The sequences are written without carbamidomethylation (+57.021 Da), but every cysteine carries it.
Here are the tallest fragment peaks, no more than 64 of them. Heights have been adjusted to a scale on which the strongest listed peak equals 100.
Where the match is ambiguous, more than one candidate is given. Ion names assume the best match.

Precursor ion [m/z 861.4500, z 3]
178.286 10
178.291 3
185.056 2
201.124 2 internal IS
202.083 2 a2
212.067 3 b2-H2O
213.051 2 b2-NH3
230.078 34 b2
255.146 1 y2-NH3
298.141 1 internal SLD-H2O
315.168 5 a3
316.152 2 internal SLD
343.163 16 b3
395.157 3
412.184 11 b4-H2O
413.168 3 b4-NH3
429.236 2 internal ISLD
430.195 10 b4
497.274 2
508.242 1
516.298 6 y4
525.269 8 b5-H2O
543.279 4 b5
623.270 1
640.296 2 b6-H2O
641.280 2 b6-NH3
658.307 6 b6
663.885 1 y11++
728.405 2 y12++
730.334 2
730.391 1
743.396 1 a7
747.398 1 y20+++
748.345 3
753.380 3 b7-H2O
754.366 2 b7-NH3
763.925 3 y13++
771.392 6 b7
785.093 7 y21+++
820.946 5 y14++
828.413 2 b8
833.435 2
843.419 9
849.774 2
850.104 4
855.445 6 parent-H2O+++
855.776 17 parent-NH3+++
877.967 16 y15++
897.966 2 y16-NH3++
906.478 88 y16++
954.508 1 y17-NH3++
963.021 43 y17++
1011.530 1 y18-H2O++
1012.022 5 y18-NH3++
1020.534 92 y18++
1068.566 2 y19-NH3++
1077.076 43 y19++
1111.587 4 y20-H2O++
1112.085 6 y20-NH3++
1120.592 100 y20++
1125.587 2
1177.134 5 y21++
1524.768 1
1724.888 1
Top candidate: DNISLDLGNNAEAVILRE[Methyl]DMLPR, 45%; or DNISLDLGNNAEAVILR[Methyl]EDMLPR, 20%; or DNISLDLGNNAEAVILRED[Methyl]MLPR, 20%
The site of the modification is ambiguous.
Protein match: Transcription termination/antitermination protein NusA (nusA, P0AFF8) | Location: 148-170 | Species: Escherichia coli

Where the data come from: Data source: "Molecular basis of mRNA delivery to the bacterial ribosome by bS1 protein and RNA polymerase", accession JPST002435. The sample is from Escherichia coli. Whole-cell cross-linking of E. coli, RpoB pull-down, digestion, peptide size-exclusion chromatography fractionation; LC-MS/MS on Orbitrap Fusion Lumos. Sample details: fraction: peptide SEC fraction 8. The protease used was trypsin. Instrument = Orbitrap Fusion Lumos; fragmentation = HCD.